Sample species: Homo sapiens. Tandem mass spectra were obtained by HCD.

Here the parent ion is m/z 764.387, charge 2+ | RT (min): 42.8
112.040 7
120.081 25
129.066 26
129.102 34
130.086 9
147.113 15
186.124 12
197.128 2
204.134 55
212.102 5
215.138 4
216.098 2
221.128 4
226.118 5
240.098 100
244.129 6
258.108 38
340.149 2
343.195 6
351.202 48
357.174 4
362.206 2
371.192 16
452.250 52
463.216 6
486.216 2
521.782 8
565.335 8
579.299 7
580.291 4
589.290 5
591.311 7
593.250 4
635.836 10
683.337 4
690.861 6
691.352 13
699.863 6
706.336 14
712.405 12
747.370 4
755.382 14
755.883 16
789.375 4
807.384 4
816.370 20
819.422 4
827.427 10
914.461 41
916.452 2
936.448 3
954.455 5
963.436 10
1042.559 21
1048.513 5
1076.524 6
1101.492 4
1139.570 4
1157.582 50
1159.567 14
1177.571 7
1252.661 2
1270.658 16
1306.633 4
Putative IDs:
  [Acetyl]-SQIDKSDFITFGK | 0.99
Elemental formula: C69H106N16O23
Share of listed intensity explained: 87%
Measured neutral mass: 1526.759 Da
Order not shown by the fragments: none
Fragment matches: 120.081 -> F immonium, 129.102 -> y1-H2O, 130.086 -> y1-NH3, 147.113 -> y1, 186.124 -> y2-H2O, 197.128 -> IT-H2O internal, 204.134 -> y2, 215.138 -> IT internal, 240.098 -> b2-H2O, 244.129 -> DK internal, 258.108 -> b2, 343.195 -> a3, 351.202 -> y3, 357.174 -> QID internal, 362.206 -> FIT internal, 371.192 -> b3, 452.250 -> y4, 463.216 -> SDFI internal, 486.216 -> b4, 521.782 -> y9++, 565.335 -> y5, 579.299 -> y10++, 589.290 -> b10++, 635.836 -> y11++, 683.337 -> b6-H2O, 690.861 -> y12-H2O++, 691.352 -> y12-NH3++, 699.863 -> y12++, 712.405 -> y6, 755.382 -> precursor-H2O++, 755.883 -> precursor-H2O++ iso1, 816.370 -> b7, 827.427 -> y7, 914.461 -> y8, 963.436 -> b8, 1042.559 -> y9, 1076.524 -> b9, 1139.570 -> y10-H2O, 1157.582 -> y10, 1159.567 -> b10-H2O, 1177.571 -> b10, 1252.661 -> y11-H2O, 1270.658 -> y11, 1306.633 -> b11-H2O